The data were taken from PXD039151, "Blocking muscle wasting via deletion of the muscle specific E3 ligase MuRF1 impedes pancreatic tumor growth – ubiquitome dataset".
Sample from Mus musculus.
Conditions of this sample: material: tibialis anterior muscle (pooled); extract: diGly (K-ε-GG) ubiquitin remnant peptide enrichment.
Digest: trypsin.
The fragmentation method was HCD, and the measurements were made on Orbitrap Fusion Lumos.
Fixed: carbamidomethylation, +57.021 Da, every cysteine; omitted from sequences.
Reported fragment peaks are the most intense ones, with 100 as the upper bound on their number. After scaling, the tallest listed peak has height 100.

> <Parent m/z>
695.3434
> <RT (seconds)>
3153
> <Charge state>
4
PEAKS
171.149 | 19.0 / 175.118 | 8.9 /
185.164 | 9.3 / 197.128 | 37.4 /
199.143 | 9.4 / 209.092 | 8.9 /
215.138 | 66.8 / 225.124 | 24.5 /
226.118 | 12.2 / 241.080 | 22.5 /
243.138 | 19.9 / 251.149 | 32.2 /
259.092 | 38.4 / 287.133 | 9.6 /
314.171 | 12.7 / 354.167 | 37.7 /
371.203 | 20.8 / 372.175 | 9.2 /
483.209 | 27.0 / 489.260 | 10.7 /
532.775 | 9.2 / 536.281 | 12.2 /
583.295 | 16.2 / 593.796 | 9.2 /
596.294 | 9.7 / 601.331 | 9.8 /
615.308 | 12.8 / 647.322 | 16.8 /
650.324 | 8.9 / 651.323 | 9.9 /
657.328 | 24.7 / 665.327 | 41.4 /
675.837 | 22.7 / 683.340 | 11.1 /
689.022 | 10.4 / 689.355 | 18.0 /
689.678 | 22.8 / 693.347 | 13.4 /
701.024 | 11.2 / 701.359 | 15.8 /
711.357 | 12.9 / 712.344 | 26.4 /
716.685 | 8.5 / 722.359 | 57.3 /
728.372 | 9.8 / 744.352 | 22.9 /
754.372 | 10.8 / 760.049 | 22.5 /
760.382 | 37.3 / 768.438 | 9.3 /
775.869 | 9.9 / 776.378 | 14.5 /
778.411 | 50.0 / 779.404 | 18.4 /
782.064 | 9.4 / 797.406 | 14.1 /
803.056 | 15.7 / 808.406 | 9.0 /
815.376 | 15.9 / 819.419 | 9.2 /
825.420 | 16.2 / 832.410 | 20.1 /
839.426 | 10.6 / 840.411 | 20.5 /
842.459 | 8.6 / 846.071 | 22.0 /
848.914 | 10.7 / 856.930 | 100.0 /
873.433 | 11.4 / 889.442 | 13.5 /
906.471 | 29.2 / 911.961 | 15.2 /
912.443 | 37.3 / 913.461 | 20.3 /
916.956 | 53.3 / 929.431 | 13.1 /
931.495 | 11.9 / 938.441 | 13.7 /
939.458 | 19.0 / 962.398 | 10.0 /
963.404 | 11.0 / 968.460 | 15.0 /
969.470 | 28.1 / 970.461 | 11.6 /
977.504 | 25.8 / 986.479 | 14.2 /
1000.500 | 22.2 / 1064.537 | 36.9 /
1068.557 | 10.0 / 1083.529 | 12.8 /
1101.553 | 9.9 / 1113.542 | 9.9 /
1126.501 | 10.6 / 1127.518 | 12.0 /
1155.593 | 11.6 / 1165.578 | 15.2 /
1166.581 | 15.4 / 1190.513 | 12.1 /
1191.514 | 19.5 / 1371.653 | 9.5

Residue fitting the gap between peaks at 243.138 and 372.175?
The peaks are 129.037 apart, matching glutamate (E) with residue mass 129.043.

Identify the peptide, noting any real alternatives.
ELEEISERLEEAGGATSAQIEM[Oxidation]NKK [secure, 99%]

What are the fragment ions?
m/z 215.138: a2
m/z 225.124: b2-H2O
m/z 243.138: b2
m/z 287.133: internal-SAQ
m/z 354.167: b3-H2O
m/z 372.175: b3
m/z 483.209: b4-H2O
m/z 489.260: y8^2
m/z 532.775: y9^2
m/z 536.281: y4
m/z 583.295: y10^2
m/z 596.294: b5-H2O
m/z 601.331: y5-CH4SO
m/z 647.322: y12^2
m/z 650.324: y18^3
m/z 665.327: y5
m/z 675.837: y13^2
m/z 693.347: y19^3
m/z 711.357: y14^2
m/z 722.359: y20^3
m/z 760.049: y21^3
m/z 760.382: y21^3 iso1
m/z 775.869: y15^2
m/z 776.378: y15^2 iso1
m/z 778.411: y6
m/z 803.056: y22^3
m/z 840.411: y16^2
m/z 846.071: y23^3
m/z 848.914: b16-H2O^2
m/z 889.442: y7-NH3
m/z 906.471: y7
m/z 968.460: b8-H2O
m/z 969.470: b8-NH3
m/z 977.504: y8
m/z 986.479: b8
m/z 1064.537: y9
m/z 1113.542: b21-NH3^2
m/z 1165.578: y10
m/z 1166.581: y10 iso1

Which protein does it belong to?
Myosin-2 (Myh2, G3UW82), residues 1149 to 1173; it is shared, with other genes numbering 2.

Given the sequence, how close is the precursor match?
The calculated value is m/z 695.3420, and the resulting error is +2.0 ppm.

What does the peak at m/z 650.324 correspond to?
m/z 650.324 is identified as y18^3, representing the last 18 residues (RLEEAGGATSAQIEMNKK), charge 3+.

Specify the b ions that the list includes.
b2, b3 and b8.